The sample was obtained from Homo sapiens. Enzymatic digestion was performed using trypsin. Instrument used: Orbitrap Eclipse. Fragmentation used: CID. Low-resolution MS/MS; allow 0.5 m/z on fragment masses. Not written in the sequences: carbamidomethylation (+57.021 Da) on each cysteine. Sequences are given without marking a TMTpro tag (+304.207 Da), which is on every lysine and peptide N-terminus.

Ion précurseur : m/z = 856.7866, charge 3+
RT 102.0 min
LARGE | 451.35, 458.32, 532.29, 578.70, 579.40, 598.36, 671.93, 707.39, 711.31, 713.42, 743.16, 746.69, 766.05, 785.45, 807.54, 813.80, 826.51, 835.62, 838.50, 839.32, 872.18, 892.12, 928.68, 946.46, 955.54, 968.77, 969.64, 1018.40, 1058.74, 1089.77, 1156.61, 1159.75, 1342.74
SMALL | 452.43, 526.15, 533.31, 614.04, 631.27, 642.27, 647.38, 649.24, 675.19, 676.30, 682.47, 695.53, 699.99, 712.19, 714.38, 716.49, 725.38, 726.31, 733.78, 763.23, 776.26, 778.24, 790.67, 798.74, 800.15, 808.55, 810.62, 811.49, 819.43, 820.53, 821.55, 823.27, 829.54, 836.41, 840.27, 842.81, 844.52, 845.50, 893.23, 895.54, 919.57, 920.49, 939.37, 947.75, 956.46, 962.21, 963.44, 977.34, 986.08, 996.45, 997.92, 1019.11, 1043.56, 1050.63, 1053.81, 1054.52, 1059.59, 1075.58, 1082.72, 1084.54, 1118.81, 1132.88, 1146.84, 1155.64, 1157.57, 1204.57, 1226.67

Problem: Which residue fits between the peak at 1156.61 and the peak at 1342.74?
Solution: Observed 186.13, residue mass 186.08, matched to tryptophan (W).

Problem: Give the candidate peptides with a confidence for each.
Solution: PAEELAQLWAAEELDM(+15.99)K [99%]

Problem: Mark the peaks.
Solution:
  451.35 y1+
  452.43 y1+ isotope
  578.70 b8++
  598.36 y2+
  614.04 y8++
  671.93 b9++
  713.42 y3+
  714.38 y3+ isotope
  743.16 b11++
  807.54 b12++
  826.51 y4+
  844.52 b5+
  845.50 b5+ isotope
  872.18 b13++
  919.57 y13++ or b14-H2O++
  928.68 b14++
  955.54 y5+
  956.46 y5+ isotope
  986.08 b15++
  1043.56 b7+
  1084.54 y6+
  1155.64 y7+
  1156.61 b8+
  1157.57 b8+ isotope
  1226.67 y8+
  1342.74 b9+

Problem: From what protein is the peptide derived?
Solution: Aminopeptidase B (RNPEP, Q9H4A4), residues 504 to 520.

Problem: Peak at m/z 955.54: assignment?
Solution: The m/z 955.54 peak is y5+, meaning the last 5 residues (ELDMK), charge 1+.

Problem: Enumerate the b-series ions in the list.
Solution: b5, b7, b8, b9, b11, b12, b13, b14 and b15.

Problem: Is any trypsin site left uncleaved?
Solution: Zero.